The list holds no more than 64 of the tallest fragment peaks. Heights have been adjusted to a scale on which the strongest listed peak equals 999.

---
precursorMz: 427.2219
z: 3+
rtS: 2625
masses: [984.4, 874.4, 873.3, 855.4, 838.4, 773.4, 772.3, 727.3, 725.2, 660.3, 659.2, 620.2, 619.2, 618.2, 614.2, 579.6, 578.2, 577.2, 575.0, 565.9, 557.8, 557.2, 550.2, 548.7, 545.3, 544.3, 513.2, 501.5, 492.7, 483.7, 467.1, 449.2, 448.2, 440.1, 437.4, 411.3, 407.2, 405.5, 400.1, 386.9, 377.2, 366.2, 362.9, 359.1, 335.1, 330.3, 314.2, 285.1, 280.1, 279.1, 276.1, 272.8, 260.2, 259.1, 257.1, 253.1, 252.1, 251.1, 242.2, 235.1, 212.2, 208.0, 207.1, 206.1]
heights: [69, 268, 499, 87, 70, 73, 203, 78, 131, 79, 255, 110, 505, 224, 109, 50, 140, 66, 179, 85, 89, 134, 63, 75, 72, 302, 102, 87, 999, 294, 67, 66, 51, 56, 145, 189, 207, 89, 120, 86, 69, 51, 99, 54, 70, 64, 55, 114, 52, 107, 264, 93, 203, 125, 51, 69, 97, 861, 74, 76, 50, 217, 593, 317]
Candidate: MFQTLDHFLK - near certain, 99%
Mods: none
Calculated monoisotopic mass: 1278.6431 Da
Mass error: +0.6 ppm
Matched intensity: 37%
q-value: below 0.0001
Taxon: Bacillus subtilis
Neutral mass: 1278.644 Da
Order not fixed by the main ion series: Q3-T4, H7-F8, L9-K10
Peak assignments:
ion	m/z
y2-18	242.2
a2	251.1
y2	260.2
y4^2+	272.8
b2	279.1
y5^2+	330.3
y6^2+	386.9
y3 or b3	407.2
y7^2+ or b7^2+	437.4
y8^2+	501.5
y4	544.3
y4 13C	545.3
y9-18^2+	565.9
y9^2+	575.0
y5	659.2
y5 13C	660.3
y6	772.3
y6 13C	773.4
b7-18 or y7-18	855.4
y7 or b7	873.3
y8-17	984.4

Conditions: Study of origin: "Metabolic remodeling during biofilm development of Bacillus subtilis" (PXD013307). The material is from Bacillus subtilis subsp. subtilis NCIB 3610 = ATCC 6051 = DSM 10. Enzymatic digestion was performed using trypsin. Fragmentation = HCD. Low-resolution MS/MS; allow 0.5 m/z on fragment masses.